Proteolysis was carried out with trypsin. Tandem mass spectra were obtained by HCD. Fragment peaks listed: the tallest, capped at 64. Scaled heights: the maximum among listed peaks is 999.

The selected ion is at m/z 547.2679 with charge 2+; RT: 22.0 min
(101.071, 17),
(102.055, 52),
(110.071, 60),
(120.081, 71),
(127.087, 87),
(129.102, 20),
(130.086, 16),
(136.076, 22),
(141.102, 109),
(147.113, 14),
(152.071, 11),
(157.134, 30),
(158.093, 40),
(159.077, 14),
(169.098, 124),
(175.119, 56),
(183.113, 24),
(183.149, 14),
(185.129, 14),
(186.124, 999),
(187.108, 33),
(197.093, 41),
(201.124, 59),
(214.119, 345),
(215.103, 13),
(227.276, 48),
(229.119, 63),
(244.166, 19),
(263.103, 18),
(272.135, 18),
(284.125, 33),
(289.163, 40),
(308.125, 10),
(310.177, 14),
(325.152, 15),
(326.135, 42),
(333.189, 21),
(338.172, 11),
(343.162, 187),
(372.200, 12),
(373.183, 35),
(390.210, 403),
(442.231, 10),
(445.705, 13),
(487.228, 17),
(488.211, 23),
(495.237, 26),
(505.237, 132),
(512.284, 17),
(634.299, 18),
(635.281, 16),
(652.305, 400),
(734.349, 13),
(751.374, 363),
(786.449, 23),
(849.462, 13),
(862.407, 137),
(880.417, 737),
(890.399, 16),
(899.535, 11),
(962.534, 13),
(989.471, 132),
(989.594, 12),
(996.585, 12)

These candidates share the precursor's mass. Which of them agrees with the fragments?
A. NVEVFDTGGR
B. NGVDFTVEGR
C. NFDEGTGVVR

The answer is NVEVFDTGGR, option A. Matching the b and y ions to the spectrum gives 10 for A, 2 for B and 1 for C.

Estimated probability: 0.99
Fragment ions:
| m/z | ion |
|---|---|
| 175.12 | y1 |
| 289.16 | y3 |
| 390.21 | y4 |
| 505.24 | y5 |
| 652.31 | y6 |
| 751.37 | y7 |
| 880.42 | y8 |
| 214.12 | b2 |
| 343.16 | b3 |
| 442.23 | b4 |
| 158.09 | y1-NH3 |
| 272.14 | y3-NH3 |
| 372.20 | y4-H2O |
| 373.18 | y4-NH3 |
| 487.23 | y5-H2O |
| 488.21 | y5-NH3 |
| 634.30 | y6-H2O |
| 635.28 | y6-NH3 |
| 734.35 | y7-NH3 |
| 197.09 | b2-NH3 |
| 325.15 | b3-H2O |
| 326.14 | b3-NH3 |
| 186.12 | a2 |
| 159.08 | int. TG |
| 201.12 | int. VE-CO |
| 229.12 | int. VE |
| 263.10 | int. FD |
| 102.06 | immonium E |
| 120.08 | immonium F |